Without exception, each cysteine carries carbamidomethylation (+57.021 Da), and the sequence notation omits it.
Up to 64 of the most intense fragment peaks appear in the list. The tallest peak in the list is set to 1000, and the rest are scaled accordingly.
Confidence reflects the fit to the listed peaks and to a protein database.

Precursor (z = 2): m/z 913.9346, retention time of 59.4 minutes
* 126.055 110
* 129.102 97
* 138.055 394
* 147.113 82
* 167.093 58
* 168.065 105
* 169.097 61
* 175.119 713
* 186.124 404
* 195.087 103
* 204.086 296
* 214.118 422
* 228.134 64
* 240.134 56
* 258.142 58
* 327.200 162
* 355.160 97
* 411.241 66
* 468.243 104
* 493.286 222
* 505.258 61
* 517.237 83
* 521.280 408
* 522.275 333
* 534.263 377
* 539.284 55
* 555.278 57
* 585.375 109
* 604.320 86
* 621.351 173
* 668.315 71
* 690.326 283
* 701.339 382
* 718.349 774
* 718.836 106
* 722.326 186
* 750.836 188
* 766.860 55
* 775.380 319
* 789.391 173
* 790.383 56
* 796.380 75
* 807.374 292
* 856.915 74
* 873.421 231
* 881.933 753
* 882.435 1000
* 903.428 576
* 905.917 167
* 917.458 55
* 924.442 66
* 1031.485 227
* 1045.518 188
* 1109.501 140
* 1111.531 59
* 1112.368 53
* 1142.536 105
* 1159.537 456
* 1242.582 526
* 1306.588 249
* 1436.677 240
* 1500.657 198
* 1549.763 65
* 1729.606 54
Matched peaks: 882.435 p-64^2 M+1; 718.349 y(6); 881.933 p-64^2; 175.119 y(1); 903.428 y(9); 1242.582 y(12)-64; 1159.537 y(11); 214.118 b(2); 521.280 b(5); 186.124 a(2); 534.263 y(4); 775.380 y(15)-64^2; 807.374 y(15)^2; 690.326 y(13)-64^2; 1306.588 y(12); 1031.485 y(10); 493.286 a(5); 1500.657 y(14); 750.836 y(14)^2; 1045.518 b(11)-64; 722.326 y(13)^2; 789.391 y(7); 327.200 b(3); 1109.501 b(11); 718.836 y(14)-64^2; 1142.536 y(11)-17; 195.087 internal GH; 604.320 b(6)-64; 517.237 y(4)-17; 796.380 b(7); 856.915 y(16)^2; 668.315 b(6); 924.442 b(8); 169.097 internal AP; 167.093 internal GH-28; 917.458 b(9)-64
Ranked matches: {"NVLGHM[Oxidation]QQGGAPSPFDR": 0.99}
Modifications: oxidation on M6
Explained intensity: 73%
Cleavages seen: 12 of 16
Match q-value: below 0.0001
Species: Mus musculus
Neutral mass: 1825.855 Da
Residues whose order the peaks leave open: P12-S13, P14-D16

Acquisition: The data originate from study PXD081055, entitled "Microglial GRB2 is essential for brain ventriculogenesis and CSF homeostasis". The analysed material came from Mus musculus. Recorded for this sample: material: whole brain; genotype: wild type (Grb2 fl/fl control). The protease used was trypsin. Acquisition: HCD on Q Exactive Plus.